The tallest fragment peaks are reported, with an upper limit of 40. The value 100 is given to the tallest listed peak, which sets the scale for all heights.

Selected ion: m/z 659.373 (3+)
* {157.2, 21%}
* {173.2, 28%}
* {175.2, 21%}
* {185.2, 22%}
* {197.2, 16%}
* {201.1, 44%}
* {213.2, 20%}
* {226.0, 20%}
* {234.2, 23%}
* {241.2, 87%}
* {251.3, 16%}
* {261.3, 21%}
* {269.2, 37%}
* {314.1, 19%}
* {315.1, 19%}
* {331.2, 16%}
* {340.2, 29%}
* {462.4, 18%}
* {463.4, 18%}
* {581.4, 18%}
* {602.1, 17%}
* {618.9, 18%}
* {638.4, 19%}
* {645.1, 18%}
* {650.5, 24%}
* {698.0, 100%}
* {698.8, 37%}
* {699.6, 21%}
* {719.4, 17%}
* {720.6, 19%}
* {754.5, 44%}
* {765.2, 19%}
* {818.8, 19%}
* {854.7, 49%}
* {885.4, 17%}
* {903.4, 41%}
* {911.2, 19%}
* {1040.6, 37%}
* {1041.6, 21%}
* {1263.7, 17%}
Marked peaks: y2 at 234.2; a2 at 241.2; b2 at 269.2; b3 at 340.2; y4 at 462.4; y14²⁺ at 698.0; y7 at 719.4; y15²⁺ at 754.5; y16²⁺ at 818.8; y17²⁺ at 854.7; y9 at 903.4; y18²⁺ at 911.2; y10 at 1040.6; y10+i at 1041.6
Call: [+42.0106]-LLAELPASVHALTGVDLSK
Certainty: 75%

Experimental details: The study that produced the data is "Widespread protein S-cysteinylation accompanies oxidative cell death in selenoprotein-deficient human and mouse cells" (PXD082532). The study covers Homo sapiens and Mus musculus. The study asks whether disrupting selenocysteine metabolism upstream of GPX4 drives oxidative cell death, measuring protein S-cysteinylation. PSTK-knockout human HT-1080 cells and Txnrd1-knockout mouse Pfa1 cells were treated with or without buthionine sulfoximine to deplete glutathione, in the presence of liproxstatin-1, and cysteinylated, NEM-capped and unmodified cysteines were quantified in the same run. The proteins were cleaved with trypsin. Precursors were fragmented using HCD; instrument: Orbitrap Fusion Lumos. Low-resolution MS/MS; allow 0.5 m/z on fragment masses.